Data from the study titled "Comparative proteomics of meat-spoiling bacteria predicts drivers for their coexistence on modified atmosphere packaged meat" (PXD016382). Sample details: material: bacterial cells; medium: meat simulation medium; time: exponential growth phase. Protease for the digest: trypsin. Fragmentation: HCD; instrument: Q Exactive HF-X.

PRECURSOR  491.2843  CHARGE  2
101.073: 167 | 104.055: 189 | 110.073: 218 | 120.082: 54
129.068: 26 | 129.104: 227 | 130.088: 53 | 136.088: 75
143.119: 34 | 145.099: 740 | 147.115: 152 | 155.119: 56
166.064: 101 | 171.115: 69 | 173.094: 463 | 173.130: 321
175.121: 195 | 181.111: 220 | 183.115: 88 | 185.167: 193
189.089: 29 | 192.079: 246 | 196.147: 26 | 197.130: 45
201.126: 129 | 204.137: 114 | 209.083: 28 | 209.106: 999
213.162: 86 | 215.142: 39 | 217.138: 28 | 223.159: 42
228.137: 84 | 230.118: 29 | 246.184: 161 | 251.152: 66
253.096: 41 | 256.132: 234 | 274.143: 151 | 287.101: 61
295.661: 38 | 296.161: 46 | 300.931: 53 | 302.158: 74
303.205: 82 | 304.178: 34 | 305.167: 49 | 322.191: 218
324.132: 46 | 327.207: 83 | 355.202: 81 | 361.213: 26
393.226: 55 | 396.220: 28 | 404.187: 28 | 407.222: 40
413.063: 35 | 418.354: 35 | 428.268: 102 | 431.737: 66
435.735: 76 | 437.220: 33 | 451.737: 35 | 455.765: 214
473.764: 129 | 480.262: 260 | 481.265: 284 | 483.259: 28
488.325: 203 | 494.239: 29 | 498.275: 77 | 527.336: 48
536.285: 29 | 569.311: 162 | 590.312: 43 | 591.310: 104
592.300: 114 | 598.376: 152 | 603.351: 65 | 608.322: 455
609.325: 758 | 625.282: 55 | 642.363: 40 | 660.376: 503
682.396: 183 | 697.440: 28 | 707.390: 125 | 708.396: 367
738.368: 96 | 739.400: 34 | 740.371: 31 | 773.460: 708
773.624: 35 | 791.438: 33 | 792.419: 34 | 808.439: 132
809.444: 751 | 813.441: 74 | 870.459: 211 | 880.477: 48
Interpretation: AHLGDIVTR
Certainty: high, 99%
Formula: C42H72N14O13
Theoretical neutral mass: 980.5403 Da
Precursor mass error: +14.0 ppm
Share of listed intensity explained: 26%
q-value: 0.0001
Order not shown by the fragments: I6-T8
Identified fragments:
110.07: imm(H)
175.12: y1
181.11: a2
209.11: b2
304.18: b3-H2O
322.19: b3
455.77: y8++
488.33: y4
494.24: b5
603.35: y5
642.36: y6-H2O
660.38: y6
773.46: y7
Probable co-eluting peptide: TATVQSAFR (2+, m/z 490.77): b2 173.09, b3 274.14, y3 393.23, y4 480.26, y5 608.32, y6 707.39, y7 808.44